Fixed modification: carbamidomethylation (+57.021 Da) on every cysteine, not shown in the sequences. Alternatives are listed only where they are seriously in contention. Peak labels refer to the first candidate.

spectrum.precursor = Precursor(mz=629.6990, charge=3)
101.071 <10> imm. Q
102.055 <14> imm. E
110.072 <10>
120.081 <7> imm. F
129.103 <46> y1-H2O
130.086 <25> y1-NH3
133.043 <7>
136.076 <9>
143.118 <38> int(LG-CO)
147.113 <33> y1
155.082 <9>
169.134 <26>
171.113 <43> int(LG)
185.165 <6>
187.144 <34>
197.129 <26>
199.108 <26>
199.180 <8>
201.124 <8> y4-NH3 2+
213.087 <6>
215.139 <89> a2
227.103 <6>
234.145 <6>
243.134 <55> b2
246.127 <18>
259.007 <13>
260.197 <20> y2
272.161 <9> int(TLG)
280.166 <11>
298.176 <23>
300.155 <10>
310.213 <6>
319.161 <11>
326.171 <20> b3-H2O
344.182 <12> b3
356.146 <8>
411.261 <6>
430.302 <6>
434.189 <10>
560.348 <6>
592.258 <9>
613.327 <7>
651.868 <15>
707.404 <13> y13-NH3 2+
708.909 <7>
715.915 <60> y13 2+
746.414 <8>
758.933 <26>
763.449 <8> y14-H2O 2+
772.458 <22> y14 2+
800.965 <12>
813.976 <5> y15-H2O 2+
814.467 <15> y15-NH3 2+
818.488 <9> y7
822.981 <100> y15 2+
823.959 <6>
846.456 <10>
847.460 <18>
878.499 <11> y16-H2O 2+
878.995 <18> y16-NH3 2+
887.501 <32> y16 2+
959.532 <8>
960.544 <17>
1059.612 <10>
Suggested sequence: LETLGIGQRTPFRTGIK
Assignment confidence: very likely
Close rivals: nothing close
PTMs: none
Theoretical neutral mass: 1886.0738 Da
Precursor mass error: +0.7 ppm
Explained intensity: 61%
Cleavages seen: 7 of 16
Order taken from the database: G5-T10, P11-G15
Further peaks fit a co-eluting peptide: TPVLTADEGILK (2+), giving 199.11 is b2; 298.18 is b3; 411.26 is b4; 430.30 is y4; 846.46 is y8

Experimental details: The sample was taken from Mus musculus. The sample: fraction: SAX fraction pH 11. Digested with trypsin. For these spectra the fragmentation method was HCD.